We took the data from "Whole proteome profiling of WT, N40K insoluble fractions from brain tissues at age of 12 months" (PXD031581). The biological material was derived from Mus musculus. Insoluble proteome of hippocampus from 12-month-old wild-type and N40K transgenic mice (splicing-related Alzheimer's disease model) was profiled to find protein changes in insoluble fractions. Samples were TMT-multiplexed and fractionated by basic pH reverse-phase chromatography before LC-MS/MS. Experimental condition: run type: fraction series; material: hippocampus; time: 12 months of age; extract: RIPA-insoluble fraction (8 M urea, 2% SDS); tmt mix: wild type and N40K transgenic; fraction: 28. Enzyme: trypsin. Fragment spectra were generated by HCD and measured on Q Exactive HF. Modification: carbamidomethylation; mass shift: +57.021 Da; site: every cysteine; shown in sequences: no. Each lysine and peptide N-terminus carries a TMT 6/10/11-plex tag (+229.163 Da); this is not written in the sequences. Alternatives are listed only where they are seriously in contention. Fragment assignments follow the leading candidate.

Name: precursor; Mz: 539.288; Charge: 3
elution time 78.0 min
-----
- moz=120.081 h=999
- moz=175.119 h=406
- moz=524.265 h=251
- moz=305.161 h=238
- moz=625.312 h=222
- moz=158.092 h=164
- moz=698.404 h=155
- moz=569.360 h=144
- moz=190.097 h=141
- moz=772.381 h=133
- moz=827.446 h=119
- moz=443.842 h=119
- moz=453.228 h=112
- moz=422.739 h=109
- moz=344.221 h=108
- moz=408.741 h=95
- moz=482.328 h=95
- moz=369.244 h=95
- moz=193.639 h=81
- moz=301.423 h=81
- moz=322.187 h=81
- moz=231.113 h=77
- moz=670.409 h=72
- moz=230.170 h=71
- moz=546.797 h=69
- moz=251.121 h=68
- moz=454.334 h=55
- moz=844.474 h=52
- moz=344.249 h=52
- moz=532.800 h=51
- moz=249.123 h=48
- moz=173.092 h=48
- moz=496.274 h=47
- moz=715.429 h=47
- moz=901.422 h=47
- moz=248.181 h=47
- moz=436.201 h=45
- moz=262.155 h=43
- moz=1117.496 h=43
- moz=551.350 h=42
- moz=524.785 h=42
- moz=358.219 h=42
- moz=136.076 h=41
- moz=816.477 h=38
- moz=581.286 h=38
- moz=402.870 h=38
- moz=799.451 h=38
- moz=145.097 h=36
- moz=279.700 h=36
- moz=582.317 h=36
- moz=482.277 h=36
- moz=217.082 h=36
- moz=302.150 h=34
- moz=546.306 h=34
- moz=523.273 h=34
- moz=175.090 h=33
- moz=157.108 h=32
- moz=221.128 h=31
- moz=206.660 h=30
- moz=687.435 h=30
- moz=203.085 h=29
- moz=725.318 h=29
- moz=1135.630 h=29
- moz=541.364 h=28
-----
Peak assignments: 175.119 (y1 +R) | 322.187 (y2 +F) | 453.228 (y3 +M) | 524.265 (y4 +A) | 625.312 (y5 +T) | 772.381 (y6 +F) | 901.422 (y7 +Q(+0.98)) | 1117.496 (y9 +SE) | 193.639 (b1++ +R) | 715.429 (b4 +ISE) | 358.219 (b4++) | 844.474 (b5 +Q(+0.98)) | 422.739 (b5++) | 496.274 (b6++ +F) | 546.797 (b7++ +T) | 582.317 (b8++ +A) | 157.108 (y1-H2O) | 158.092 (y1-NH3) | 305.161 (y2-NH3) | 436.201 (y3-NH3) | 482.328 (b2-NH3) | 569.360 (b3-NH3) | 698.404 (b4-NH3) | 827.446 (b5-NH3) | 687.435 (a4) | 816.477 (a5) | 145.097 (internal TA-CO) | 173.092 (internal TA) | 175.090 (internal AM-CO) | 203.085 (internal AM) | 217.082 (internal SE) | 221.128 (internal FT-CO) | 231.113 (internal FT-H2O) | 249.123 (internal FT) | 120.081 (imm(F)) | 230.170 (whole tag)
Possible identities:
  RISEQ(+0.98)FTAMFR 0.99
PTMs: deamidation on Q5
Matched intensity: 73%
Bond coverage: 9 of 10
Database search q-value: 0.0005
Observed mass: 1614.842 Da
Order not fixed by the main ion series: S3-E4